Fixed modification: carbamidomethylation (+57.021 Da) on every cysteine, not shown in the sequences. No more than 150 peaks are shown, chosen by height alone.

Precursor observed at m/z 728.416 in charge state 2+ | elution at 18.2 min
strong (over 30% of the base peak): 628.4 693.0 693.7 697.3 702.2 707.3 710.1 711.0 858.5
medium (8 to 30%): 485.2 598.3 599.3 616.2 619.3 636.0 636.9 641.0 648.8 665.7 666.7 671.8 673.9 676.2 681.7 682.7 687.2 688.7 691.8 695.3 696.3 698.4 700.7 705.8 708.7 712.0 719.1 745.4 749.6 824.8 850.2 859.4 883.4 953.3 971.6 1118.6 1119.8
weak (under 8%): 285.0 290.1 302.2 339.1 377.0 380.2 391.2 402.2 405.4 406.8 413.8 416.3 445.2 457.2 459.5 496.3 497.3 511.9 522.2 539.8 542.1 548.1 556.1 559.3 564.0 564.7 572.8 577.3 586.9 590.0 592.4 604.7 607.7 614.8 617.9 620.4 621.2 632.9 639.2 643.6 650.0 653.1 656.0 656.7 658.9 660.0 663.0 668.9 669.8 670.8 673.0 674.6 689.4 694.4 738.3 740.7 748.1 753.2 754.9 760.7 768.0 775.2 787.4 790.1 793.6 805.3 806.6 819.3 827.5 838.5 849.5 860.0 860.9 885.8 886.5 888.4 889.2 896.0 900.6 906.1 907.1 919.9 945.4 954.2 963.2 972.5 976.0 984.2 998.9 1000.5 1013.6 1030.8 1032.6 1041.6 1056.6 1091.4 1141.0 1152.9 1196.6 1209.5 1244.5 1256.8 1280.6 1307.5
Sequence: AEHFIIEISGVIK 0.99
Calculated mass: 1454.8133 Da | Matched intensity: 21% | Cleavages seen: 10 of 12 | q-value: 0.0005 | From protein: Fructose-1,6-bisphosphatase class 3 (fbp, A0AAC9W1U4) | Location: 183-195 | Stretches of unproven order: G10-V11, I12-K13
Interpreted peaks: 416.3 is y4; 616.2 is y6 +IS; 745.4 is y7 +E; 858.5 is y8 +I; 971.6 is y9 +I; 1118.6 is y10 +F; 628.4 is y11^2+ +H; 693.0 is y12^2+ +E; 485.2 is b4; 953.3 is b8; 1196.6 is b11 +SGV; 457.2 is a4; 598.3 is b5 or y6-H2O; 859.4 is y8 isotope; 954.2 is b8 isotope; 972.5 is y9 isotope

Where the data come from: Sample: Eubacterium limosum. Experimental condition: strain: ATCC 8486; genome: CP019962.1; material: cells; treatment: gamma-butyrobetaine as growth substrate; dose: 50 mM; medium: defined anaerobic low salt medium. The protease here was trypsin. Source instrument: Orbitrap Fusion. Fragment tolerance: 0.5 m/z.